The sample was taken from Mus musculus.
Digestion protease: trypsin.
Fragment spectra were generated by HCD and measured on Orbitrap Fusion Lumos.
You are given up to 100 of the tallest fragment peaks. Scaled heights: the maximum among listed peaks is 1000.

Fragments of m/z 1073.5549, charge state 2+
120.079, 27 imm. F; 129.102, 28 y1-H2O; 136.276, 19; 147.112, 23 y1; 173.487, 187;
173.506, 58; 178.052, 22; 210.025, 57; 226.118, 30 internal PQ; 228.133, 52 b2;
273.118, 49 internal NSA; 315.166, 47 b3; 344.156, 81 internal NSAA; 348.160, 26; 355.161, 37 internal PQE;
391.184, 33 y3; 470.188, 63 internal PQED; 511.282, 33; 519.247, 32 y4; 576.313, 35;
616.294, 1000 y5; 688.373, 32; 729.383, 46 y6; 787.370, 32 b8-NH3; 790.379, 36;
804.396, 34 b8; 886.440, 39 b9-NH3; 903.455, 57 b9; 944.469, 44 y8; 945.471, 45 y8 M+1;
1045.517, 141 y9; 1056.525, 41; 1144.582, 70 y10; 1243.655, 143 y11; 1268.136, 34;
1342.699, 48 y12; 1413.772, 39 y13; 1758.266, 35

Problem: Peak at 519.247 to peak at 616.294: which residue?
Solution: The observed gap, 97.047, agrees with the residue mass of proline (P), 97.053.

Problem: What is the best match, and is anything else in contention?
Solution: INSAAFEAVVVTNTIPQEDK
Match confidence: very high, 99%
Also possible: none close

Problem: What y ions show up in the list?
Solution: y1, y3, y4, y5, y6, y8, y9, y10, y11, y12 and y13.

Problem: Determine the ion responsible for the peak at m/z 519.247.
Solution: m/z 519.247: y4, the last 4 residues (QEDK), charge 1+.

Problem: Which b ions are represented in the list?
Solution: b2, b3, b8 and b9.

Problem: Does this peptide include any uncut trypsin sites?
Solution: Count: 0.